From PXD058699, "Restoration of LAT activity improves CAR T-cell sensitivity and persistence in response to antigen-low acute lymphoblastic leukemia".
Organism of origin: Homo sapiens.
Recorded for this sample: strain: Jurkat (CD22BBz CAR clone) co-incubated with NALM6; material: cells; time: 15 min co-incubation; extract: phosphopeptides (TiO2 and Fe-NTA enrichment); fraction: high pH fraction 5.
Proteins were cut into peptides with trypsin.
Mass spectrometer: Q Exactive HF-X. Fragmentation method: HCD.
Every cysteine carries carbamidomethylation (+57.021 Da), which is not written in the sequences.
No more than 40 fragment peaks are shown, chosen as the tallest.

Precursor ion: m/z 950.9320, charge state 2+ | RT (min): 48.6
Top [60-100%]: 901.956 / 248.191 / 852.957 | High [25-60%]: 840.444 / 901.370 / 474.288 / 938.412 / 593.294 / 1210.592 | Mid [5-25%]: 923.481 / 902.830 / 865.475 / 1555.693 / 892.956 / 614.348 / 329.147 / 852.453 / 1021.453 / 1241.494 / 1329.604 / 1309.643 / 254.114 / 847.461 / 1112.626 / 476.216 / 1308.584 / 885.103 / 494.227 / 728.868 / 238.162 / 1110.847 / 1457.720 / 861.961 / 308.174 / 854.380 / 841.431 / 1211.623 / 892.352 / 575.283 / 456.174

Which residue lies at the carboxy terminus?
Lysine, symbol K.

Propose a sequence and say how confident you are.
TSSAFVGK(+4.03)T(+79.97)PEAS(+79.97)PEPK(+4.03)
Confidence: confident

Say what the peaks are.
y2+ at 248.191, y4+ at 474.288, y8+ at 938.412, y11+ at 1308.584, b5+ at 494.227, b6+ at 593.294, y6-H3PO4+ at 614.348, y8-H3PO4+ at 840.444, y9-H3PO4+ at 1021.453, y11-H3PO4+ at 1210.592, y13-H3PO4++ at 728.868, b4-H2O+ at 329.147, b5-H2O+ at 476.216, b6-H2O+ at 575.283, b9-H3PO4+ at 865.475, b13-H3PO4+ at 1329.604, b15-H3PO4+ at 1555.693, parent-H3PO4++ at 901.956

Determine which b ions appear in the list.
b5 and b6.